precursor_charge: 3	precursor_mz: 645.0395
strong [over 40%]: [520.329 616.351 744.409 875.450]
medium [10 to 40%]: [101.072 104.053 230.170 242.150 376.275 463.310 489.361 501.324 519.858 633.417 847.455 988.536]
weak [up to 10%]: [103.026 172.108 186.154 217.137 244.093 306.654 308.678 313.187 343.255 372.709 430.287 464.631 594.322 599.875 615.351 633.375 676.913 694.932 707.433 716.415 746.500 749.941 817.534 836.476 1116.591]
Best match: (tmt)-LSADQMLQALLGSK(tmt) - firm
Mods: a TMT 6/10/11-plex tag on the N-terminus and a TMT 6/10/11-plex tag on K14
Elemental formula: C79[13C]8H151N19[15N]2O25S
Monoisotopic mass: 1932.1120 Da
Error: -7.9 ppm
Share of listed intensity explained: 88%
Protein match: Troponin I type 2a (Skeletal, fast), tandem duplicate 3 isoform X1 (tnni2a.3, A0AC58IUX8)
Position in protein: 113-126
Precursor neutral mass: 1932.097 Da
Residues the ladder does not order: none
Fragment ions: 101.072 is imm. Q, 104.053 is imm. M, 230.170 is tag ion, 242.150 is internal LQ, 244.093 is internal DQ, 313.187 is internal LQA, 343.255 is b1, 376.275 is y1, 430.287 is b2, 463.310 is y2, 501.324 is b3, 520.329 is y3, 616.351 is b4, 633.417 is y4, 716.415 is a5, 744.409 is b5, 746.500 is y5, 817.534 is y6, 847.455 is a6, 875.450 is b6, 988.536 is b7, 1116.591 is b8

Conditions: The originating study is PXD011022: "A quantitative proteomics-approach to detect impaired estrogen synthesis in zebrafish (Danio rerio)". The sample derives from Danio rerio. Sample conditions: material: testis; time: 21 days exposure. The proteins underwent trypsin digestion. Acquired on Q Exactive.